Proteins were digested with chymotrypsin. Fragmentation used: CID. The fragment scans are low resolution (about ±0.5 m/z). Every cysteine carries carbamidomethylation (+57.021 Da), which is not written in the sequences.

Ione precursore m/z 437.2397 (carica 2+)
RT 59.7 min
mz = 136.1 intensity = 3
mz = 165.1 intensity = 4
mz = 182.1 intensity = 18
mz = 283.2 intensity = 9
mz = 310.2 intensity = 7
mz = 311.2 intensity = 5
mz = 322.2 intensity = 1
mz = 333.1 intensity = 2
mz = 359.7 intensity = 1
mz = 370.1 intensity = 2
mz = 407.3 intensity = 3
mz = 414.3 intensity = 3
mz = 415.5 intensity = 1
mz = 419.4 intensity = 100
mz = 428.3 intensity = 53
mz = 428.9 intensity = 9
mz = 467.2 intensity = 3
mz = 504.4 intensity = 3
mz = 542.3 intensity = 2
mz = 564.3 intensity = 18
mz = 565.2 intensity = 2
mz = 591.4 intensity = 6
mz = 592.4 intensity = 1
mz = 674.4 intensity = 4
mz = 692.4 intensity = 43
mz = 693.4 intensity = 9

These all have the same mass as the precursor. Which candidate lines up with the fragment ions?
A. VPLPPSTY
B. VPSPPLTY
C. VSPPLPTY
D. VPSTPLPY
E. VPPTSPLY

VPLPPSTY (A).

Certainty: confident, 99%
Peak identities:
y1 182.1
y2 283.2
y3 370.1
y4 467.2
y5 564.3
b3 310.2
b4 407.3
b5 504.4
b6 591.4
b7 692.4
y1-NH3 165.1
b7-H2O 674.4
precursor-H2O 2+ 428.3
Imm-Y 136.1
y5 isotope 565.2
b6 isotope 592.4
b7 isotope 693.4